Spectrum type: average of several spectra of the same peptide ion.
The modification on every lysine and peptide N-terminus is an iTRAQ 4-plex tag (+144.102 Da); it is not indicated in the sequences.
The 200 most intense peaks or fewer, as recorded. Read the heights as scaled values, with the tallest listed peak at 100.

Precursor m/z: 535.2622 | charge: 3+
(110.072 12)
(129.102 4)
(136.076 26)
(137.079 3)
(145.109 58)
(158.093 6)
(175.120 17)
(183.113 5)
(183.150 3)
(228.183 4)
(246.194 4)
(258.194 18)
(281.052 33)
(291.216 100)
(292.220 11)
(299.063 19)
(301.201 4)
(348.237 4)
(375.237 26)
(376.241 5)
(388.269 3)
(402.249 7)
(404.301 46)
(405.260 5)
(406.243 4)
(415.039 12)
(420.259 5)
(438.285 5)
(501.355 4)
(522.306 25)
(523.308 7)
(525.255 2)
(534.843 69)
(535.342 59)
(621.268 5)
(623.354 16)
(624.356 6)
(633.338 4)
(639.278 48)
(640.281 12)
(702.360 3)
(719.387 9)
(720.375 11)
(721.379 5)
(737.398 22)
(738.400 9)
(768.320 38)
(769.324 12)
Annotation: y1+ +R at 175.120 | y3+ +LS at 375.237 | y4+ +F at 522.306 | y5+ +T at 623.354 | y6+ +N at 737.398 | b4+ at 639.278 | b5+ +E at 768.320 | y1-NH3+ at 158.093 | y6-H2O+ at 719.387 | y6-NH3+ at 720.375 | b4-H2O+ at 621.268 | imm(Y) at 136.076 | intact tag at 145.109 | imm(Y) iso1 at 137.079 | y3+ iso1 at 376.241 | y4+ iso1 at 523.308 | y5+ iso1 at 624.356 | b4+ iso1 at 640.281 | y6-NH3+ iso1 at 721.379 | y6+ iso1 at 738.400 | b5+ iso1 at 769.324
Peptide call: YESDEVNTFLSR (confidence 0.99)
PTMs: only the fixed ones
Chemical formula: C67[13C]3H106N17[15N]O25
Calculated monoisotopic mass: 1602.7648 Da
Matched intensity: 45%

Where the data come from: The sample is from Plasmodium falciparum. MS/MS fragmentation: HCD.